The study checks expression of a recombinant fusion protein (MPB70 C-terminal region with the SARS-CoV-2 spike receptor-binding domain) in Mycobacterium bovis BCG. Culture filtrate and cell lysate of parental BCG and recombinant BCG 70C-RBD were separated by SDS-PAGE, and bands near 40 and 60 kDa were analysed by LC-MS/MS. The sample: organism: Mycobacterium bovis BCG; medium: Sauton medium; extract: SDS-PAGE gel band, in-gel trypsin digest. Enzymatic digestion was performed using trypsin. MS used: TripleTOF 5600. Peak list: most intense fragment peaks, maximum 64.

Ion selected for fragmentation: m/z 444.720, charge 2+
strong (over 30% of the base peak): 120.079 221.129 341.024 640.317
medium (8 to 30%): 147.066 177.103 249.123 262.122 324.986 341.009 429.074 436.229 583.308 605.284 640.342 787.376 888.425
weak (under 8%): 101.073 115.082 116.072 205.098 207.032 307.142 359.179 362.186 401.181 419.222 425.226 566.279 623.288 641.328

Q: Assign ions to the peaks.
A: 120.079 is immonium F, 177.103 is internal-FG-CO, 205.098 is internal-FG, 221.129 is a2, 249.123 is b2, 362.186 is y3-NH3, 436.229 is y4, 566.279 is y5-NH3, 583.308 is y5, 623.288 is y6-NH3, 640.317 is y6, 787.376 is y7

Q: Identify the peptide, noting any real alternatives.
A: TFGFGFGR, 99%

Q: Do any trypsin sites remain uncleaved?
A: It has none.

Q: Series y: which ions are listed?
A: y4, y5, y6 and y7.

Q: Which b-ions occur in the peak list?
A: b2.

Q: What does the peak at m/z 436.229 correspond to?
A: The identity of the m/z 436.229 peak is y4: the last 4 residues (GFGR), charge 1+.